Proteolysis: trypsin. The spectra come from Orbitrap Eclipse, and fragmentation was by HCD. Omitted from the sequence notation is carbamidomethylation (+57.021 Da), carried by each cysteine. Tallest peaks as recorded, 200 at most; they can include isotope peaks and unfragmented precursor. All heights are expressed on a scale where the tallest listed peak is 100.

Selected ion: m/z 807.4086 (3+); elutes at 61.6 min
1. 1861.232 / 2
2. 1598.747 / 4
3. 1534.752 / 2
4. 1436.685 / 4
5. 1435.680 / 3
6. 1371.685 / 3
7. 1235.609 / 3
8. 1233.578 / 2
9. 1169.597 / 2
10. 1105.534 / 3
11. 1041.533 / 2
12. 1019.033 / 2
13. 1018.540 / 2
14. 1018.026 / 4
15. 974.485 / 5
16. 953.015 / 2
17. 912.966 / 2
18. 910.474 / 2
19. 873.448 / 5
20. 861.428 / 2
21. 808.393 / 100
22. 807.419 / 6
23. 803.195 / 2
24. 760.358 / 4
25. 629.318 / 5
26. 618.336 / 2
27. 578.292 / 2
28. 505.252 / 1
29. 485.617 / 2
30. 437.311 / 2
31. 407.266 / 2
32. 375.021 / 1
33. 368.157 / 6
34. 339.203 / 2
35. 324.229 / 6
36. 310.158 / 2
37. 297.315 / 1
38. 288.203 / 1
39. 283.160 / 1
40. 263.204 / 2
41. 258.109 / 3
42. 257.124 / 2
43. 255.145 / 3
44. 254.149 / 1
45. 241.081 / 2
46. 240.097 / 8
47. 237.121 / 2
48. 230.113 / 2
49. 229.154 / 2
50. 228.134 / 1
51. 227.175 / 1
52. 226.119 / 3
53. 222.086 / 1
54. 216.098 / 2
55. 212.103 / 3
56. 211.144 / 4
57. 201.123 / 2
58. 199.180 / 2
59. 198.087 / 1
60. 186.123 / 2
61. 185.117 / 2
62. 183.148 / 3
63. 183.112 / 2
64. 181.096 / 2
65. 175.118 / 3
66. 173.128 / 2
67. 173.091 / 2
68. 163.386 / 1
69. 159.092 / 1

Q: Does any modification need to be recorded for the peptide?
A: Yes, this peptide carries oxidation on M17.

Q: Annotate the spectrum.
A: [(175.118, "y1 +R"), (288.203, "y2 +L"), (629.318, "y5 +GM[+15.9949]H"), (760.358, "y6 +M"), (873.448, "y7 +I"), (974.485, "y8 +T"), (1105.534, "y9 +M"), (1233.578, "y10 +Q"), (1435.680, "y12 +TT"), (1598.747, "y13 +Y"), (912.966, "y15²⁺ +LL"), (1018.026, "y17²⁺ +PL"), (258.109, "b2 +EQ"), (1041.533, "y9-CH4SO"), (1169.597, "y10-CH4SO"), (1371.685, "y12-CH4SO"), (1534.752, "y13-CH4SO"), (240.097, "b2-H2O"), (241.081, "b2-NH3"), (368.157, "b3-H2O"), (578.292, "b5-H2O"), (230.113, "a2"), (183.148, "internal-PL-CO"), (199.180, "internal-LL-CO"), (211.144, "internal-PL"), (226.119, "internal-QP"), (227.175, "internal-LL"), (257.124, "internal-QQ"), (324.229, "internal-PLL"), (339.203, "internal-QPL"), (437.311, "internal-PLLL"), (1436.685, "y12+i")]

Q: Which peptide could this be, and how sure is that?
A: EQQPLLLYTTQMTIMGM[+15.9949]HLR, 98%

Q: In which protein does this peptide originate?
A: Vitellogenin receptor Yl (yl, P98163), residues 396 to 415 (shared; other genes: 1).